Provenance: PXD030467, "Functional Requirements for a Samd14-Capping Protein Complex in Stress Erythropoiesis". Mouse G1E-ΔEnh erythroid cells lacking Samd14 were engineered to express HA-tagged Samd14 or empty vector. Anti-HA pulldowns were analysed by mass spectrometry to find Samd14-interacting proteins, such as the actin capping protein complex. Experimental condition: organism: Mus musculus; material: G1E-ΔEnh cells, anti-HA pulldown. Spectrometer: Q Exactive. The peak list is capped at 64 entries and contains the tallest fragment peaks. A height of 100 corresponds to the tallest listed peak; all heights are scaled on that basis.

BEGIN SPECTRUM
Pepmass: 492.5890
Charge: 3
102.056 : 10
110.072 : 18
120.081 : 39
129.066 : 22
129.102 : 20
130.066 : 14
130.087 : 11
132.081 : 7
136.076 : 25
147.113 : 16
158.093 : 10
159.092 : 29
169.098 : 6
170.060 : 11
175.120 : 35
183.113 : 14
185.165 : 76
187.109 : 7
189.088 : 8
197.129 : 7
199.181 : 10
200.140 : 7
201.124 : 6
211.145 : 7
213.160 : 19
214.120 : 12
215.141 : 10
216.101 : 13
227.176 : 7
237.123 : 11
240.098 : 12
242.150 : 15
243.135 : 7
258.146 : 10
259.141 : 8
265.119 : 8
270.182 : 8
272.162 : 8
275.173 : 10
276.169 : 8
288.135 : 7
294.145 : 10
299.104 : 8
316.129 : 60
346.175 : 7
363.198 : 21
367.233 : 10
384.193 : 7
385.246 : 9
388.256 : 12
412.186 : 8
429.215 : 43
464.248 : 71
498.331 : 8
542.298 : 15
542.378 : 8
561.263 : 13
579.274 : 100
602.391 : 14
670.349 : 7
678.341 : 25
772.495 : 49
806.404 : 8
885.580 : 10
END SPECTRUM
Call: WELLQQVN(deam)TSTR
ID confidence: 0.99
Other possibilities: none
PTMs: deamidation on N8
Formula: C64H102N18O22
Observed mass: 1474.745 Da
Residues the ladder does not order: W1-E2
Labelled peaks: 175.12 y(1), 276.17 y(2), 363.20 y(3), 464.25 y(4), 579.27 y(5), 678.34 y(6), 806.40 y(7), 316.13 b(2), 429.22 b(3), 542.30 b(4), 158.09 y(1)-NH3, 259.14 y(2)-NH3, 346.18 y(3)-NH3, 561.26 y(5)-H2O, 288.14 a(2), 189.09 int TS, 199.18 int LL-CO, 215.14 int EL-CO, 227.18 int LL, 242.15 int LQ, 243.14 int EL, 102.06 immonium E, 159.09 immonium W